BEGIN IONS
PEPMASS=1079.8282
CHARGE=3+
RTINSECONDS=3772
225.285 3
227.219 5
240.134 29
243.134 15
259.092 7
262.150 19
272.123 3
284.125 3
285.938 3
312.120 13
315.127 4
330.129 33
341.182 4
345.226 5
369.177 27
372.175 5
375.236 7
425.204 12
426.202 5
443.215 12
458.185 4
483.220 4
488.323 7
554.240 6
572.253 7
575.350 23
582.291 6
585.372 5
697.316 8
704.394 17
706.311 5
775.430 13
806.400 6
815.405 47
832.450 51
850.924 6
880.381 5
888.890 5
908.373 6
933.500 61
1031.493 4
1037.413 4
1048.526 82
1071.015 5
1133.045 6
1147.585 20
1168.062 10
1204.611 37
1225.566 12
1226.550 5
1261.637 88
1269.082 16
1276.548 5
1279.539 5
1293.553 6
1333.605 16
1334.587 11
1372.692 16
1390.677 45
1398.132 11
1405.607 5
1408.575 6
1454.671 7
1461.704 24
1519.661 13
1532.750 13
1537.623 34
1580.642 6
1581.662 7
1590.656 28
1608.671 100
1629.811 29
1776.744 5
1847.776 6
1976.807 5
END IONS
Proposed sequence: EAELEESDAYRDEAPAAEGGVDTGAESLLSR
Probability: 99%
Elemental formula: C133H209N37O57
Theoretical neutral mass: 3236.4593 Da
Matched intensity: 88%
Bond coverage: 25 of 30
From protein: von Willebrand factor type A domain protein (MXAN_0776, Q1DE81)
Protein positions: 713-743
Taxon: Myxococcus xanthus
Precursor neutral mass: 3236.463 Da
Fragment matches:
  262.15 y2
  375.24 y3
  488.32 y4
  575.35 y5
  704.39 y6
  775.43 y7
  832.45 y8
  933.50 y9
  1048.53 y10
  1147.59 y11
  1204.61 y12
  1261.64 y13
  1390.68 y14
  1461.70 y15
  1532.75 y16
  1629.81 y17
  815.41 y17++
  850.92 y18++
  1168.06 y23++
  1225.57 y24++
  1269.08 y25++
  1333.61 y26++
  1398.13 y27++
  1454.67 y28++
  330.13 b3
  443.22 b4
  572.25 b5
  1293.55 b11
  1408.58 b12
  1537.62 b13
  1608.67 b14
  1776.74 b16
  888.89 b16++
  1847.78 b17
  1976.81 b18
  1031.49 y10-NH3
  806.40 y17-H2O++
  312.12 b3-H2O
  425.20 b4-H2O
  554.24 b5-H2O
  1276.55 b11-NH3
  1590.66 b14-H2O
  880.38 b16-NH3++
  1037.41 b20-NH3++
  240.13 internal APA
  243.13 internal EL
  259.09 internal EE
  272.12 internal AAE
  315.13 internal AEGG
  369.18 internal EAPA
  372.18 internal ELE
  483.22 internal PAAEGG

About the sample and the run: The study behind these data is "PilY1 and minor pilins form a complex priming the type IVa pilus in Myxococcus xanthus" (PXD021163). Species: Myxococcus xanthus DK 1622. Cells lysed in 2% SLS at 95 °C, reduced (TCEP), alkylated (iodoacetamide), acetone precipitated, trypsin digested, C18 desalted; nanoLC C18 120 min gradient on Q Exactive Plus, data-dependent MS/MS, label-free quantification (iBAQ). Sample conditions: strain: DK1622 derivative. The protein sample was treated with trypsin for digestion.